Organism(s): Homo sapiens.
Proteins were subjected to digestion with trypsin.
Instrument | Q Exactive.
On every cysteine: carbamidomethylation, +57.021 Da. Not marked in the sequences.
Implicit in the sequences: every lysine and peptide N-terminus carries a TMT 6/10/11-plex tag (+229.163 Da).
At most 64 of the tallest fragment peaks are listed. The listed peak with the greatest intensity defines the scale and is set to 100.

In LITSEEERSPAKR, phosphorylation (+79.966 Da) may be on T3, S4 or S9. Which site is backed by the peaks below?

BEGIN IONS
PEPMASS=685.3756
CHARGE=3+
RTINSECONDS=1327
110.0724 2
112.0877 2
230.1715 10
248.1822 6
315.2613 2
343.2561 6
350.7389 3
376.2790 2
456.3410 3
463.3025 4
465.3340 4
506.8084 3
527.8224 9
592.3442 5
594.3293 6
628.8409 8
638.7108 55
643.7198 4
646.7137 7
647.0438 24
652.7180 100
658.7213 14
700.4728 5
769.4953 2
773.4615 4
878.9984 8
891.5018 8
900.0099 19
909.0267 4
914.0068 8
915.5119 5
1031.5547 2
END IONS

It sits on S9: LITSEEERS[Phospho]PAKR. Take b8^2+ at 594.3293, b5 at 773.4615 and b7 at 1031.5547: this evidence fits S9 and not S4. Ion(s) b8^2+ at 594.3293, b5 at 773.4615 and b7 at 1031.5547: match for S9, no match for T3.

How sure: 0.99
Matched peaks: y4 (700.4728), y4^2+ (350.7389), b1 (343.2561), b2 (456.3410), b5 (773.4615), b7 (1031.5547), b8^2+ (594.3293), y5-H3PO4 (769.4953), y6-H3PO4^2+ (463.3025), y7-H3PO4^2+ (527.8224), y8-H3PO4^2+ (592.3442), b9-H3PO4^2+ (628.8409), a1 (315.2613), parent-H3PO4^3+ (652.7180), R-NH3 immonium (112.0877), whole tag (230.1715)